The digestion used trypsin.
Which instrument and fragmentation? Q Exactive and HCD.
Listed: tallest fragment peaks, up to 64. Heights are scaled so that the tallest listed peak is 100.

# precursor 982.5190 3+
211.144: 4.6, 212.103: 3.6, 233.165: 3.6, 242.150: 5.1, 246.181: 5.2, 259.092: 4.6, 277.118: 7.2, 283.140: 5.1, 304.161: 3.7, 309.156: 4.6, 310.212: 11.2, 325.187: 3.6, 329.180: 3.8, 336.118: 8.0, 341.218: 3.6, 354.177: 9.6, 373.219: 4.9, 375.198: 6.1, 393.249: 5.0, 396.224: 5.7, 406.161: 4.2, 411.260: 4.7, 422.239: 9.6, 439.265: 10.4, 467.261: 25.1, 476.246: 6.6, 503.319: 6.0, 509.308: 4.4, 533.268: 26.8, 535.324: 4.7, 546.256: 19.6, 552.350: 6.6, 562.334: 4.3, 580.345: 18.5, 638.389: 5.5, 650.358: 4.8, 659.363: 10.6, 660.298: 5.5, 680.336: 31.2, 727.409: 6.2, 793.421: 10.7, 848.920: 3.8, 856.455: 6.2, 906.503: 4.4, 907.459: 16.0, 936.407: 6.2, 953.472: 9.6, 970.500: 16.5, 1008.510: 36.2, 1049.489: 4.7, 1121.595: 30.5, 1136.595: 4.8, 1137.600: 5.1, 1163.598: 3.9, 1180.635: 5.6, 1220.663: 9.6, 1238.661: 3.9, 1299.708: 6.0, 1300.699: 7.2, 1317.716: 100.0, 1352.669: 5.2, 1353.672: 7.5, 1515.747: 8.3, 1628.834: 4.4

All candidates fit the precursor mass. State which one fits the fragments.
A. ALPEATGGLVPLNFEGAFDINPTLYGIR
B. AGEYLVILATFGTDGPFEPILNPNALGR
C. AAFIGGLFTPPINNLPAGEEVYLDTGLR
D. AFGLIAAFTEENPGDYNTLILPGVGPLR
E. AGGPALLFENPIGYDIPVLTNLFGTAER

E, sequence AGGPALLFENPIGYDIPVLTNLFGTAER.

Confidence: very high, 99%
Interpreted peaks: 211.144: internal PI | 212.103: internal NP | 277.118: internal FE | 283.140: b4 | 304.161: y2 | 310.212: internal IPV | 325.187: internal NPI | 329.180: internal LTN | 336.118: internal GYD | 354.177: b5 | 375.198: y3 | 411.260: internal PVLT | 439.265: a6 | 467.261: b6 | 476.246: y4 | 533.268: y5 | 546.256: internal PIGYD | 552.350: a7 | 562.334: b7-H2O | 580.345: b7 | 638.389: internal PVLTNL | 650.358: y12-H2O++ | 659.363: y12++ | 680.336: y6 | 727.409: b8 | 793.421: y7 | 856.455: b9 | 907.459: y8 | 953.472: b10-NH3 | 970.500: b10 | 1008.510: y9 | 1121.595: y10 | 1180.635: b12 | 1220.663: y11 | 1299.708: y12-H2O | 1300.699: y12-NH3 | 1317.716: y12 | 1515.747: b15 | 1628.834: b16
Probable co-eluting peptide: M(+15.99)TESFAQLFEEFLSETEFQQGSIVK/3 at m/z 981.13, with 246.181: y2 | 503.319: y5 | 906.503: y8 | 1136.595: y10 | 1352.669: y12